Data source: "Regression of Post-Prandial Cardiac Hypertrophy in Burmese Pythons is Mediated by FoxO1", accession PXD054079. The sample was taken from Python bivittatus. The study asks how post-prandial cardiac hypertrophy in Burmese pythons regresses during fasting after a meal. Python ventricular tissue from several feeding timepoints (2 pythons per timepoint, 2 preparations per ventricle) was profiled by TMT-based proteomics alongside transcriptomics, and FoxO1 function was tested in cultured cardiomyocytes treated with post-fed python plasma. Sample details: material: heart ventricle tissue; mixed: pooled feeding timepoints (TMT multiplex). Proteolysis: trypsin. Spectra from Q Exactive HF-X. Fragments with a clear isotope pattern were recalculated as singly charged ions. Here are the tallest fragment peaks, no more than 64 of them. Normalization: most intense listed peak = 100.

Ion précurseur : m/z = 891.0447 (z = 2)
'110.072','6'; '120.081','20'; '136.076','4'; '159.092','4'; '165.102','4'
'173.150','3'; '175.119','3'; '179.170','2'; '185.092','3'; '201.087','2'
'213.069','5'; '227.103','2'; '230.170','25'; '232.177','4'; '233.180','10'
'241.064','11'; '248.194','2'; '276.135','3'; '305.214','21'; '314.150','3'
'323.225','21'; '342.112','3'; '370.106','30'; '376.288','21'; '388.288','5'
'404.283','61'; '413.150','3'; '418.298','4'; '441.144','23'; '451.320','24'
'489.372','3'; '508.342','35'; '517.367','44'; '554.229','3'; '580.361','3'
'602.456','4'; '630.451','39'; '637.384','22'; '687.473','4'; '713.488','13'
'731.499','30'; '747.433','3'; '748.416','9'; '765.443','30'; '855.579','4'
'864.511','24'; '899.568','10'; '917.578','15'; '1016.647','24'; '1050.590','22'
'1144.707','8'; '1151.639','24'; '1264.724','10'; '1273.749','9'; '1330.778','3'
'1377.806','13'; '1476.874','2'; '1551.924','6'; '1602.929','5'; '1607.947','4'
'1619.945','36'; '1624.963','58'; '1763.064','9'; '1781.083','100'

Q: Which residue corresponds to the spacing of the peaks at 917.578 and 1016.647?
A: The gap equals 99.069 and corresponds to valine (V), which has a residue mass of 99.068.

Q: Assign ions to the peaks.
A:
451.32,y1
508.34,y2
637.38,y3
765.44,y4
864.51,y5
1050.59,y6
1151.64,y7
1264.72,y8
1377.81,y9
404.28,b1
517.37,b2
630.45,b3
731.50,b4
917.58,b5
1016.65,b6
1144.71,b7
1273.75,b8
1330.78,b9
747.43,y4-H2O
748.42,y4-NH3
713.49,b4-H2O
899.57,b5-H2O
376.29,a1
489.37,a2
602.46,a3
1781.08,p
159.09,immonium W
305.21,intact tag

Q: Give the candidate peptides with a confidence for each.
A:
1) (+304.21)-VLLTWVQEGK(+304.21) 0.99

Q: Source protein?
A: Prostaglandin reductase 1 (PTGR1, A0A9F2MXY8), residues 286 to 295.

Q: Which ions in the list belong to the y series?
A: y1, y2, y3, y4, y5, y6, y7, y8 and y9.

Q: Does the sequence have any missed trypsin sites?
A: No.